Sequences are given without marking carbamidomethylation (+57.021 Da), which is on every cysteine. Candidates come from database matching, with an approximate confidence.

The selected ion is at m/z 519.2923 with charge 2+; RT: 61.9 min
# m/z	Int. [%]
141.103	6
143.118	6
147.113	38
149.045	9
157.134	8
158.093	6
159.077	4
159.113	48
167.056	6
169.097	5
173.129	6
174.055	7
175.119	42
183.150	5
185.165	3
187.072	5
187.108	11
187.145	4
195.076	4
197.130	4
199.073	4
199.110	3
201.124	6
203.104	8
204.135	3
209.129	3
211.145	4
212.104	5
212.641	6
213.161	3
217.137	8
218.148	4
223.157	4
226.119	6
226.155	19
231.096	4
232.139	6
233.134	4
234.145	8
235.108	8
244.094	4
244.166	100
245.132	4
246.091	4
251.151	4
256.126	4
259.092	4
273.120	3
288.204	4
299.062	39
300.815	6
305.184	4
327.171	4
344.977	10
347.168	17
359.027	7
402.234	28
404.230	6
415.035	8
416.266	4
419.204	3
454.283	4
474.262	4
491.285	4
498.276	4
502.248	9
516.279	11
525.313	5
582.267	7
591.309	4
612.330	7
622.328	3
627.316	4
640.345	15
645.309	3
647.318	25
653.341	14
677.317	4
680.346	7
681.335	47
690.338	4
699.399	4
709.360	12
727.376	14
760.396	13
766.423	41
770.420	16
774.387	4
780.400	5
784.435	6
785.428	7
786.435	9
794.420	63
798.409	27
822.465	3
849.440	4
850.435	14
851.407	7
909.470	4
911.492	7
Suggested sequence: FRDYVIPK - 0.90
Formula: C50H76N12O12; Calculated monoisotopic mass: 1036.5706 Da; Cleavages seen: 5 of 7; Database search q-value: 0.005; Neutral mass: 1036.570 Da
Peak assignments: 244.166 is y2, 794.420 is b6, 681.335 is b5, 766.423 is a6, 147.113 is y1, 226.155 is y2-H2O, 653.341 is a5, 582.267 is b4, 419.204 is b3
Probable co-eluting peptide: RPISADSAIMNPASK [z=3] - 234.145 is y2, 305.184 is y3, 402.234 is y4, 516.279 is y5, 525.313 is b5, 640.345 is b6, 647.318 is y6, 727.376 is b7, 798.409 is b8, 911.492 is b9

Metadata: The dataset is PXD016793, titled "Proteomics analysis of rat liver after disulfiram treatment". The material is from Rattus norvegicus. Sample details: strain: Sprague-Dawley; material: liver; treatment: disulfiram; dose: 100 mg/kg body weight; medium: standard diet; time: 12 weeks. Proteins were subjected to digestion with trypsin. For these measurements the instrument was Q Exactive and fragmentation was done by HCD.